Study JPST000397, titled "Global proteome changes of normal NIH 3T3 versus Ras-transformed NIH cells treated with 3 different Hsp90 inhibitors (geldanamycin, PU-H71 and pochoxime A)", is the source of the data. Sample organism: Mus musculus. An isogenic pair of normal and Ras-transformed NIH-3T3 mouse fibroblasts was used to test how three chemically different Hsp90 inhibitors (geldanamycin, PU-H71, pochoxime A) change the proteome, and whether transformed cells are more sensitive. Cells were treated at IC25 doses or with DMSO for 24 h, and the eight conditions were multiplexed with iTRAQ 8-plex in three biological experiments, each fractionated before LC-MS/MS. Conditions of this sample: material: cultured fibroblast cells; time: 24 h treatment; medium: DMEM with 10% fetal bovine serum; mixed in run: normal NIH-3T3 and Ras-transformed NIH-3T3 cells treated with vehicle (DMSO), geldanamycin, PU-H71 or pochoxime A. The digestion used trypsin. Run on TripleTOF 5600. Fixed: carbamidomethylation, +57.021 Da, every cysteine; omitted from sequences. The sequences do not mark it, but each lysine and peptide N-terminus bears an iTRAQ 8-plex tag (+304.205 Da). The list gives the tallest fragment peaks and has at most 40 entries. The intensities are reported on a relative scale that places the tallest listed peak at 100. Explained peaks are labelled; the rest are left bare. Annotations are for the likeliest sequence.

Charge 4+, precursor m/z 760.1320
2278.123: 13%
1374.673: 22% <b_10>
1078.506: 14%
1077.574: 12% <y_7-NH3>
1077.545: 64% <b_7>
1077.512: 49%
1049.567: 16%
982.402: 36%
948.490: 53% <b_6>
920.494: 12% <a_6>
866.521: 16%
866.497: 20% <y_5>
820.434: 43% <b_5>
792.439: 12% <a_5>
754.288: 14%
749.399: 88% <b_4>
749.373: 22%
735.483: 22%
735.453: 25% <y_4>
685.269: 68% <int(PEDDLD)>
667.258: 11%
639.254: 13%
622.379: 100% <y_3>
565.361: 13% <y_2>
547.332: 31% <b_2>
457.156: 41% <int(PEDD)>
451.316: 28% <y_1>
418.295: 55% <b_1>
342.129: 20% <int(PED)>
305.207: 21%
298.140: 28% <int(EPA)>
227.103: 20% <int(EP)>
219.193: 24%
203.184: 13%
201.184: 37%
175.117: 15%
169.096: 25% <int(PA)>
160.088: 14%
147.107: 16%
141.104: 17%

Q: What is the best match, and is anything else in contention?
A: IESDAQEPAEPEDDLDIMLGNK
Assignment confidence: 99%

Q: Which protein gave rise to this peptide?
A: Eukaryotic translation initiation factor 2 subunit 2 (Eif2s2, Q99L45), residues 103 to 124.

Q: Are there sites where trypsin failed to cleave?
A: None were missed.

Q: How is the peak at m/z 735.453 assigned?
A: It is y_4 at m/z 735.453: the last 4 residues (LGNK), charge 1+.